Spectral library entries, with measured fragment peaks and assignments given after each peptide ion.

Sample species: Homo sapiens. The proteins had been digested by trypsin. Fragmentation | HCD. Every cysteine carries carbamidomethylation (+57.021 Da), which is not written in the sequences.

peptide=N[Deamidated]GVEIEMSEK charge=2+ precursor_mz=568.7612
311.180 100 | 310.176 95 | 258.124 74 | 865.397 52 = y7 | 736.354 44 = y6
147.113 41 = y1 | 129.102 40 = y1-H2O | 363.187 36 = y3 | 623.270 35 = y5 | 494.228 32 = y4
497.258 25 | 230.129 23 | 136.076 21 | 226.119 20 | 847.386 17 = y7-H2O
244.129 16 = a3 | 173.056 15 = b2 | 187.087 14 | 293.169 14 | 130.086 14 = y1-NH3
272.124 12 = b3 | 605.259 11 = y5-H2O | 292.166 11 | 258.143 11 = y2-H2O | 401.166 10 = b4
243.134 10 | 110.071 10 | 372.175 10 = int. EIE | 276.155 9 = y2 | 227.103 9
540.260 9 | 229.118 9 | 201.123 8 | 354.165 8 = int. EIE-H2O | 132.081 7
455.170 7 | 330.112 7 | 215.139 7 | 1021.486 6 = y9 | 422.189 6
355.161 6 | 373.171 6 = a4 | 145.061 6 = a2 | 225.123 6 | 197.129 5
533.258 4 | 207.113 4 | 964.466 4 = y8 | 251.150 4 | 323.158 4
476.218 4 = y4-H2O | 261.090 4 | 254.114 4 = b3-H2O | 294.153 4 | 789.371 4
389.214 4 | 130.065 4 | 383.156 4 = b4-H2O | 217.082 4 | 459.155 4
127.050 4 | 228.134 4 | 267.109 3 | 157.097 3
Assignment confidence: 0.99

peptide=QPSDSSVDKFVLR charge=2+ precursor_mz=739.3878
175.119 100 = y1 | 129.102 69 | 222.521 69 | 208.108 62 = b2-H2O | 777.460 59 = y6
730.379 55 = p-H2O++ | 136.076 54 | 662.431 54 = y5 | 110.072 50 | 120.081 48 = F immonium
411.149 44 = b4-NH3 | 178.053 43 | 209.092 39 = b2-NH3 | 963.548 17 = y8 | 181.097 16
1050.588 16 = y9 | 240.098 15 | 203.066 15 = int. SD | 130.086 15 | 101.071 15 = a1
147.112 14 | 876.536 14 = y7 | 222.500 13 | 1252.661 13 = y11 | 964.567 13
180.115 13 | 525.797 12 = y9++ | 112.087 11 = R-NH3 immonium | 1147.169 11 | 410.170 11 = b4-H2O
286.149 11 | 1524.477 11 | 159.091 10 | 134.580 10 | 288.201 10 = y2
158.091 10 = y1-NH3 | 100.985 9 | 167.081 9 | 283.711 9
Assignment confidence: 0.99

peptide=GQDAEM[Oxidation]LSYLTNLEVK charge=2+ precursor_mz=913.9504
1066.579 100 = y9 | 175.119 59 | 129.102 49 = y1-H2O | 210.080 46 | 1179.654 45 = y10
979.555 45 = y8 | 816.480 45 = y7 | 703.405 44 = y6 | 120.081 37 | 1432.591 36
301.114 35 = b3 | 246.181 33 = y2 | 602.353 31 = y5 | 632.321 29 | 186.087 29 = b2
1326.700 28 = y11 | 1262.697 26 = y11-CH4SO | 1291.651 26 | 657.359 25 | 1151.651 25
136.076 25 = Y immonium | 1150.651 25 | 1433.625 22 | 375.225 22 = y3 | 1001.454 22
316.115 21 = int. DAE | 159.092 19 | 618.283 18 | 1455.733 16 = y12 | 1000.947 12
583.348 12 | 169.061 12 = b2-NH3 | 1290.652 12 | 488.308 11 = y4 | 989.514 11
357.216 10 = y3-H2O | 228.134 10 = int. NL | 288.202 10 | 458.234 10 | 110.072 10
348.125 10 = int. AEM[Oxidation] | 881.951 10 = p-CH4SO++ | 421.157 9 | 513.278 9 | 147.113 9 = y1
143.118 9 | 187.072 9 = int. DA | 888.484 9 | 717.343 9 | 130.086 9 = y1-NH3
197.129 9 | 185.129 8 | 485.246 8 | 155.081 8 | 442.245 8
569.286 8 | 842.459 8 | 555.340 8 | 648.230 8 = b6 | 312.155 8
212.103 8 | 201.124 8 = int. LS | 501.195 8 = b5 | 887.479 8
Assignment confidence: 0.99